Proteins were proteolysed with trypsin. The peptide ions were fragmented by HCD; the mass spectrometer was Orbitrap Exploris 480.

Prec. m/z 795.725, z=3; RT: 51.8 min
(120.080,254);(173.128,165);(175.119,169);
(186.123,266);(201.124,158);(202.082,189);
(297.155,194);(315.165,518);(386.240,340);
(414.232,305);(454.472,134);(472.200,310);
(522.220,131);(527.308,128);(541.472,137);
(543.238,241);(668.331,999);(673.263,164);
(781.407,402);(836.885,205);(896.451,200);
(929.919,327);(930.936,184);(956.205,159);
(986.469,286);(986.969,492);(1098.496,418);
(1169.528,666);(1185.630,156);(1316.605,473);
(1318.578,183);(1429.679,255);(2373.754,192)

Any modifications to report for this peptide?
Yes, record carbamidomethylation on C19.

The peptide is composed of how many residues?
Number of residues: 21.

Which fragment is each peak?
175.119 y1, 472.200 y3, 668.331 y5, 781.407 y6, 896.451 y7, 1098.496 y9, 1169.528 y10, 1316.605 y11, 1429.679 y12, 836.885 y14 2+, 929.919 y16 2+, 986.469 y17 2+, 201.124 b2, 315.165 b3, 414.232 b4, 297.155 b3-H2O, 173.128 a2, 386.240 a4, 202.082 internal SN, 120.080 immonium F, 986.969 y17 2+ isotope

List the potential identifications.
LSNVLADNELFASDDLPVC(cam)HR
Confidence: high
Alternatives: nothing close

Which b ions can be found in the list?
b2, b3 and b4.

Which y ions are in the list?
y1, y3, y5, y6, y7, y9, y10, y11, y12, y14, y16 and y17.

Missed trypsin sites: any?
No, none.